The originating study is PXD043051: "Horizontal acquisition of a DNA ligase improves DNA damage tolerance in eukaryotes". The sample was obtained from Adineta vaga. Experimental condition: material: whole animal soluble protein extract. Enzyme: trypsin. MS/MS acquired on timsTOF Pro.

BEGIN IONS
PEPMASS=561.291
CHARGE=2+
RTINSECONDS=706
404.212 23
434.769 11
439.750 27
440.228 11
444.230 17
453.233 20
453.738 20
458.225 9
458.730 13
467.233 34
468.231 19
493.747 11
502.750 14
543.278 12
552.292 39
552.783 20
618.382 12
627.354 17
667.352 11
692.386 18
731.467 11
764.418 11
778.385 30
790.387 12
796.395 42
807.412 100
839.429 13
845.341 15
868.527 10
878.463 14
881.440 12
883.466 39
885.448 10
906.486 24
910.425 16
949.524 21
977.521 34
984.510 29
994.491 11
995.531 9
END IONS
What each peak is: y5 at 440.228, y10 at 883.466, y11 +T at 984.510, b9 at 796.395, b10^2 +H at 467.233, b11^2 +A at 502.750, b9-H2O at 778.385, b10-H2O^2 at 458.225, b11-H2O^2 at 493.747, p-H2O^2 at 552.292, p-NH3^2 at 552.783
Peptide: HTSGSVLGGHAV
Probability correct: 0.99
Not ruled out: none close
Explained intensity: 34% | Bonds covered: 6 of 11 | Residues the ladder does not order: S3-L7